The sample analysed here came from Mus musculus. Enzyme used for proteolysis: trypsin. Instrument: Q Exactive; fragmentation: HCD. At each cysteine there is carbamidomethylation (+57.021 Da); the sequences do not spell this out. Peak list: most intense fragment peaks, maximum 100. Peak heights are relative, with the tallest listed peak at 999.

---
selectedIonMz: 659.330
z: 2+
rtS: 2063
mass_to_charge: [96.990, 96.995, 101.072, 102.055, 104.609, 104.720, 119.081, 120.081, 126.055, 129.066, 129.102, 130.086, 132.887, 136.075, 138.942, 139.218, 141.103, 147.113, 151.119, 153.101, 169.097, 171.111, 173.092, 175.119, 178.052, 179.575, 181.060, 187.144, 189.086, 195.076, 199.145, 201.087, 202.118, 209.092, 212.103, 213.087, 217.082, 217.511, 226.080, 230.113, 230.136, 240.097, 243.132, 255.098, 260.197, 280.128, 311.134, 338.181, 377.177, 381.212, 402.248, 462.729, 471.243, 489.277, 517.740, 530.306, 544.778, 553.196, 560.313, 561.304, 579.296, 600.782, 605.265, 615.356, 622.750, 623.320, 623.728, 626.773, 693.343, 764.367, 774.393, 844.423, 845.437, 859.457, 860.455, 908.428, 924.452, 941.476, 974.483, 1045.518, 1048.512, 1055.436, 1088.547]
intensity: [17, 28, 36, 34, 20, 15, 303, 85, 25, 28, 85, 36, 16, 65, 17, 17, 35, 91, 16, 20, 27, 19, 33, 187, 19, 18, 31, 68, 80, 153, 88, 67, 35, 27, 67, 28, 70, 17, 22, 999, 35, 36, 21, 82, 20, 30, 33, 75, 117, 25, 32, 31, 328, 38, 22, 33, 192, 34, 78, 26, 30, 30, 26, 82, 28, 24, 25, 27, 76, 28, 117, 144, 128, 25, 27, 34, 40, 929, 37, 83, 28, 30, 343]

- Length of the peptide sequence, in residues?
  Its length is 11 residues.

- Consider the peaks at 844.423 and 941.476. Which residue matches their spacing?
  The spacing of 97.053 matches proline (P), whose residue mass is 97.053.

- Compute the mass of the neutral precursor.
  Taking the proton mass 1.00728 off the m/z and then multiplying by 2 gives 1316.645 Da.

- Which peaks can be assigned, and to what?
  imm. Q = 101.072; imm. E = 102.055; imm. F = 120.081; y1 = 175.119; a2 = 202.118; b2-H2O = 212.103; b2-NH3 = 213.087; b2 = 230.113; b3 = 377.177; y3 = 402.248; y8-NH3^2 = 462.729; y8^2 = 471.243; y4 = 530.306; y9^2 = 544.778; y7 = 844.423; y8-NH3 = 924.452; y8 = 941.476; y9 = 1088.547

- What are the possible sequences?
  TQFPGQEQQVR
Confidence in the match: 0.99
Could also be: none